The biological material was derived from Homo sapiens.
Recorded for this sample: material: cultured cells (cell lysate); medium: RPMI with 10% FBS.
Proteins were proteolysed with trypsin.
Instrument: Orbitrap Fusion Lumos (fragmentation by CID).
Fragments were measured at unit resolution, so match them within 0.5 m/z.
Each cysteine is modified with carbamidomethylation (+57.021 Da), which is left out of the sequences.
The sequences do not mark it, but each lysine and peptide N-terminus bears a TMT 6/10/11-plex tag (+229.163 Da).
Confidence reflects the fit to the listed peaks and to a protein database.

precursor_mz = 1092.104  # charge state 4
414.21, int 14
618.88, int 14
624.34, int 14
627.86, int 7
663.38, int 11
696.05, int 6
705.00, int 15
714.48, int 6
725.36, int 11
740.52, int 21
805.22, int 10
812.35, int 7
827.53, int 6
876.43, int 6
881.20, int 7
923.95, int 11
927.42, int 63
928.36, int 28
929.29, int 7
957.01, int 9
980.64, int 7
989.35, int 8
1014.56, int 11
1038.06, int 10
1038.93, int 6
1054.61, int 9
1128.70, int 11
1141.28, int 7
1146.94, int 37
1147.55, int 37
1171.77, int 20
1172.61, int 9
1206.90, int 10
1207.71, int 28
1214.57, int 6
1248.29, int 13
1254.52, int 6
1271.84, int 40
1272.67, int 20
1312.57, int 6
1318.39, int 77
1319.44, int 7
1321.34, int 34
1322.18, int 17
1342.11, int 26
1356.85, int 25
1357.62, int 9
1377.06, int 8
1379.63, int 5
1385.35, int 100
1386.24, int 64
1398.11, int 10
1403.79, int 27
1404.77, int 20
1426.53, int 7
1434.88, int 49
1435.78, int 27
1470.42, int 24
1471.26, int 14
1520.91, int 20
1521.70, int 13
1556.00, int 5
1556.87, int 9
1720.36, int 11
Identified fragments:
y15²⁺: 1054.61
y17²⁺: 1171.77
y18³⁺: 805.22
y19²⁺: 1271.84
y20²⁺: 1321.34
y20³⁺: 881.20
y21²⁺: 1356.85
y22²⁺: 1385.35
y22³⁺: 923.95
y23²⁺: 1434.88
y23³⁺: 957.01
y24²⁺: 1470.42
y24³⁺: 980.64
y25²⁺: 1520.91
y25³⁺: 1014.56
y26³⁺: 1038.06
y29²⁺: 1720.36
y29³⁺: 1146.94
y31³⁺: 1214.57
y32³⁺: 1248.29
y34³⁺: 1318.39
y35³⁺: 1342.11
b2: 414.21
b4: 624.34
b5: 725.36
b6: 812.35
b7: 927.42
b10: 1254.52
b10²⁺: 627.86
b15²⁺: 827.53
b35³⁺: 1398.11
b11²⁺ or y11-H2O²⁺: 663.38
b7 isotope: 928.36
Call: LAPITSDPTEATAVGAVEASFKCCSGAIIVLTKSGR
How sure: 99%
Formula: C182[13C]12H325N46[15N]3O59S2 | Theoretical neutral mass: 4364.3692 Da | Explained intensity: 62% | Cleavages seen: 18 of 35 | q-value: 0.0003 | Protein: Pyruvate kinase PKM (PKM, P14618) | Residues: 401-436 | Taxon: Homo sapiens | Order not shown by the fragments: P3-I4, P8-E10, S20-F21, K22-G35